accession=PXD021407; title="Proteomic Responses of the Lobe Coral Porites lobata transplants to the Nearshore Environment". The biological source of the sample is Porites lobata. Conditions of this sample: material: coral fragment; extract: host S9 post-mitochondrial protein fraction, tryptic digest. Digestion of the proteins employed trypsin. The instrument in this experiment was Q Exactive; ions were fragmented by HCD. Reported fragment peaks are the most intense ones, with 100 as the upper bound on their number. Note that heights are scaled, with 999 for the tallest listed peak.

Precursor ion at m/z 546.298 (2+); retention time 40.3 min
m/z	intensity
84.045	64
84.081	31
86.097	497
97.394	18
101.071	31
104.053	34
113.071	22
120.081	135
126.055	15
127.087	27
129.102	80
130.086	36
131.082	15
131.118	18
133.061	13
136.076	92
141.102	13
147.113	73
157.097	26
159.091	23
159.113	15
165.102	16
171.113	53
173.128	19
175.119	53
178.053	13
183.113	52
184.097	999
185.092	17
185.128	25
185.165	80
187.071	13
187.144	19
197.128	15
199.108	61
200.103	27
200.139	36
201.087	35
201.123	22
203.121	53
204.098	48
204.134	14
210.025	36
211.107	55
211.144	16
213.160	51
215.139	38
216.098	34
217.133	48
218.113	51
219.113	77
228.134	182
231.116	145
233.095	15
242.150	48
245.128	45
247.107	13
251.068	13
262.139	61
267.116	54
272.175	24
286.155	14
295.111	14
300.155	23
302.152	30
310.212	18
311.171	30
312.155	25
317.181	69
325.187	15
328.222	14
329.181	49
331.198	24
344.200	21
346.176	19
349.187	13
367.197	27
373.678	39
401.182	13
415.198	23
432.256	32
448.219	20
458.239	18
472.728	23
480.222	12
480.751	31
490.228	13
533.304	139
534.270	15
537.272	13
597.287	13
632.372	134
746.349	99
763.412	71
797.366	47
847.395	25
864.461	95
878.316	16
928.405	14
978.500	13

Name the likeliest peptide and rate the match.
LNTMVTSAVR [high]

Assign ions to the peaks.
86.097 imm. L/I
104.053 imm. M
175.119 y1
200.139 a2
211.107 b2-NH3
228.134 b2
311.171 b3-H2O
312.155 b3-NH3
329.181 b3
432.256 y4
480.751 y9-H2O²⁺
533.304 y5
632.372 y6
763.412 y7
864.461 y8
978.500 y9

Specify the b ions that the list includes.
b2 and b3.

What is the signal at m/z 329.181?
m/z 329.181 corresponds to b3, i.e. the first 3 residues (LNT), charge 1+.

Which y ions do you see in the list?
y1, y4, y5, y6, y7, y8 and y9.